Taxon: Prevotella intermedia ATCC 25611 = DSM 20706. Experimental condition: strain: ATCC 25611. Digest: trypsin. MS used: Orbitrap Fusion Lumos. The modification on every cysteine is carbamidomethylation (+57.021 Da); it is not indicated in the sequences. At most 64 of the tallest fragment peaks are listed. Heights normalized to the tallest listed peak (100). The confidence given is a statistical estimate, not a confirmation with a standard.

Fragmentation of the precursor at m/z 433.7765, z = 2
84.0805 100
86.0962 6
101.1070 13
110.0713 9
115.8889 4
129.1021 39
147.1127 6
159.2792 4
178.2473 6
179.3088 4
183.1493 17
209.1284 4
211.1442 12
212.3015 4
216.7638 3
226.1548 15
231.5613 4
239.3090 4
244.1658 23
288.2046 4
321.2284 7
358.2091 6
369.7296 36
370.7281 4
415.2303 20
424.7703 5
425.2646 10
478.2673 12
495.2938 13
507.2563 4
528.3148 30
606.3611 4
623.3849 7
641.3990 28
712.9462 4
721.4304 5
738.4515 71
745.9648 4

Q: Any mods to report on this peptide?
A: No, nothing to report.

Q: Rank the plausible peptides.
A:
1) KPLIGNPK, 99%

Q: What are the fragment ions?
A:
84.0805,imm. K-NH3
738.4515,y7
129.1021,y1-H2O
369.7296,y7 2+
528.3148,y5
641.3990,y6
244.1658,y2
415.2303,y4
183.1493,internal-PL-CO
226.1548,b2
495.2938,internal-PLIGN
101.1070,a1
211.1442,internal-PL
425.2646,parent-NH3 2+
623.3849,b6
321.2284,b3-H2O
358.2091,y3
86.0962,imm. L/I
147.1127,y1
721.4304,y7-NH3
424.7703,parent-H2O 2+
209.1284,b2-NH3
606.3611,b6-NH3